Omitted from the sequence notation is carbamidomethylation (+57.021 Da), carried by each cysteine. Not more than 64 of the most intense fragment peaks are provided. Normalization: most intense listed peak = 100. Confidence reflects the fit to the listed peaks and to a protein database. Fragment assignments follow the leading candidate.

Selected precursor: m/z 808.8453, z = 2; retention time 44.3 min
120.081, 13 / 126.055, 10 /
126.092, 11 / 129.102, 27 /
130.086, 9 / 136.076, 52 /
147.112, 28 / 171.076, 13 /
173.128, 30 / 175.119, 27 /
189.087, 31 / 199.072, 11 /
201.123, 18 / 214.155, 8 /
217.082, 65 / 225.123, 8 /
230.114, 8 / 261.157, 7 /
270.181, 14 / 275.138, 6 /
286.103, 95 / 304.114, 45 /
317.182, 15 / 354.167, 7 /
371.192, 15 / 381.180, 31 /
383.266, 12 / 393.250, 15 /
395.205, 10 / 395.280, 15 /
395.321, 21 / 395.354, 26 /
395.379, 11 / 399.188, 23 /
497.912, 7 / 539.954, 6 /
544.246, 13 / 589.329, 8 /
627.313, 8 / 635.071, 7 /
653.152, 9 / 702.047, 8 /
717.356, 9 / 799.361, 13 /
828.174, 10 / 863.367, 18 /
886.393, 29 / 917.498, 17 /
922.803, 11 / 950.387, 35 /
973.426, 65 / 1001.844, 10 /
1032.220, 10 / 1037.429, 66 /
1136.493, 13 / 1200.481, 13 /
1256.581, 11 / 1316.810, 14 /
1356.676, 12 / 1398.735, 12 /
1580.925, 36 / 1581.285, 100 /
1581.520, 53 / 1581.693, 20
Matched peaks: immonium F (120.081); y1-H2O+ (129.102); y1-NH3+ (130.086); immonium Y (136.076); y1+ (147.112); a2+ (189.087); b2-H2O+ (199.072); b2+ (217.082); b3-H2O+ (286.103); b3+ (304.114); y3-CH4SO+ (317.182); y3+ (381.180); b4-H2O+ (399.188); y4+ (544.246); y5-CH4SO+ (627.313); y7-CH4SO+ (799.361); y7+ (863.367); y8-CH4SO+ (886.393); y8+ (950.387); y9-CH4SO+ (973.426); y9+ (1037.429); y10-CH4SO+ (1136.493); y10+ (1200.481)
Proposed sequence: SESLYSSGDFYM[+15.9949]SK
Probability correct: 0.99
Next best: none found
PTMs: oxidation on M12
Calculated mass: 1615.6712 Da
Bonds covered: 9 of 13
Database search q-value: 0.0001

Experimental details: The sample was obtained from Schistosoma mansoni. Experimental condition: material: esophageal fragment; time: adult, 45 days after mouse infection. The protein sample was treated with trypsin for digestion.